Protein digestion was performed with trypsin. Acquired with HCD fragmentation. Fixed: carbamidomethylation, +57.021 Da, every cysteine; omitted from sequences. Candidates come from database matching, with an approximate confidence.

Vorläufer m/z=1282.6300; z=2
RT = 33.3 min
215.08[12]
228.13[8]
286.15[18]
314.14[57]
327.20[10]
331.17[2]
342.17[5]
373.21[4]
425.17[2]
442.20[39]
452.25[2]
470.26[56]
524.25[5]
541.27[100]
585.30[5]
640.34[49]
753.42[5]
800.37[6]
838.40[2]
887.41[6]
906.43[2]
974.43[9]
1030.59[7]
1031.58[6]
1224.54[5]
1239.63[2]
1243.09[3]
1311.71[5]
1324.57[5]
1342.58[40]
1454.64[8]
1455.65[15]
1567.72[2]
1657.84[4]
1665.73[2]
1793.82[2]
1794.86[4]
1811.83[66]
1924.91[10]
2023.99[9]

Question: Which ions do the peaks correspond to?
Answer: 215.08 b2, 228.13 internal VQ, 286.15 a3, 314.14 b3, 327.20 internal VQV, 373.21 y3, 425.17 b4-NH3, 442.20 b4, 452.25 y4-H2O, 470.26 y4, 524.25 b5-NH3, 541.27 b5, 640.34 b6, 753.42 b7, 800.37 y7, 887.41 y8, 1224.54 y11, 1454.64 y13, 1567.72 y14, 1793.82 y16-H2O, 1811.83 y16, 1924.91 y17, 2023.99 y18

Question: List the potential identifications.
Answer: (carb)-GNVQVVIPFLTESYSSSQDPPEK (0.99)

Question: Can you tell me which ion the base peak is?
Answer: Peak m/z 541.27 -> b5: the first 5 residues (GNVQV), charge 1+.